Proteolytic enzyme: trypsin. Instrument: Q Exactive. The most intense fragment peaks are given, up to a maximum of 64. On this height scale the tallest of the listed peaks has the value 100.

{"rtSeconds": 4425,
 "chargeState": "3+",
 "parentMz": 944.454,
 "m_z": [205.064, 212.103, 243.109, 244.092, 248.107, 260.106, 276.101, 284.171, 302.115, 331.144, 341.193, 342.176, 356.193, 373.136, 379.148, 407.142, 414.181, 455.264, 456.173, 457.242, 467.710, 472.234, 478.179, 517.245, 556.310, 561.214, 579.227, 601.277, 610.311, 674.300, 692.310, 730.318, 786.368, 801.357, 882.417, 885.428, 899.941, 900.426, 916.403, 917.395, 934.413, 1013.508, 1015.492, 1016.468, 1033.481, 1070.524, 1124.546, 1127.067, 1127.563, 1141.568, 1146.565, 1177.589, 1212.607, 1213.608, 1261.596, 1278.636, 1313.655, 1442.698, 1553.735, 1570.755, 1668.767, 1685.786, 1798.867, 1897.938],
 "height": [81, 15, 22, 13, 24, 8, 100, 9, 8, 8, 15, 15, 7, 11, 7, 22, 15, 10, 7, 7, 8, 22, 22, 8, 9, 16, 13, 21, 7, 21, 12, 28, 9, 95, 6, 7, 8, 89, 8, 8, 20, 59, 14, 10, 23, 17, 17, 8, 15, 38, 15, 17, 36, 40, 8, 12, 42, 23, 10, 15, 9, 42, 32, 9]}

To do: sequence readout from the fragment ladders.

The neutral mass is 2830.340 Da for the 3+ precursor at m/z 944.454.

In the y series, reading runs from the C-terminus and begins at water plus a proton (19.018):
y2 284.171: +265.153 = possibly H + K (order not shown)
y3 341.193: +57.022 = G
y4 472.234: +131.041 = M
y5 601.277: +129.043 = E
y6 730.318: +129.041 = E
y7 801.357: +71.039 = A
y8 900.426: +99.069 = V
y9 1013.508: +113.082 = L/I
y10 1141.568: +128.060 = Q
y11 1212.607: +71.039 = A
y12 1313.655: +101.048 = T
y13 1442.698: +129.043 = E
y14 1570.755: +128.057 = Q
y15 1685.786: +115.031 = D
y16 1798.867: +113.081 = L/I
y17 1897.938: +99.071 = V
Difference between MH+ and the last y ion: 933.41 = an unresolved gap

b series | from N-terminus | start H+ (1.007):
b2 205.064: +204.057 = possibly G + M(+15.99) (order not shown)
b3 276.101: +71.037 = A
b4 407.142: +131.041 = M
b5 478.179: +71.037 = A
b6 579.227: +101.048 = T
b7 692.310: +113.083 = L/I
b9 934.413: +242.103 = possibly N + Q (order not shown)
b10 1033.481: +99.068 = V
b11 1146.565: +113.084 = L/I
b12 1261.596: +115.031 = D

Putting the steps together: {204.057}AMATL{242.103}VLDQETAQLVAEEMG{265.153}. This is not a full sequence. L = Leu or Ile.

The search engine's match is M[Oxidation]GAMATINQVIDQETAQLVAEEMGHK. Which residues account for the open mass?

204.057: M[Oxidation]G, 204.057 by calculation
242.103: NQ, 242.102 by calculation
265.153: HK, 265.154 by calculation
Whole peptide: calculated 2830.330 Da, measured 2830.340.

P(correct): 0.99
Fragment annotation: 276.101 = b3, 801.357 = y7, 900.426 = y8, 205.064 = b2, 1013.508 = y9, 1685.786 = y15, 1313.655 = y12, 1213.608 = y11 13C, 1141.568 = y10, 1212.607 = y11, 1798.867 = y16, 730.318 = y6, 248.107 = a3, 1442.698 = y13, 1033.481 = b10, 407.142 = b4, 478.179 = b5, 243.109 = NQ internal, 472.234 = y4, 674.300 = b7-18, 601.277 = y5, 934.413 = b9, 1177.589 = y21^2, 1070.524 = y19^2, 1124.546 = y10-17, 561.214 = b6-18, 414.181 = b5-64, 1127.563 = y20^2 13C, 342.176 = NQV internal, 1146.565 = b11, 1570.755 = y14, 341.193 = y3, 212.103 = b3-64, 579.227 = b6, 244.092 = DQ internal, 1278.636 = y23^2, 692.310 = b7, 373.136 = DQE internal, 455.264 = INQV internal, 1553.735 = y14-17, 284.171 = y2, 1897.938 = y17, 1668.767 = y15-17, 1127.067 = y20^2, 899.941 = y16^2, 1261.596 = b12, 917.395 = b9-17, 916.403 = b9-18, 331.144 = GAMA internal, 260.106 = GAM internal, 356.193 = INQ internal, 379.148 = a4, 457.242 = TINQ internal, 882.417 = y8-18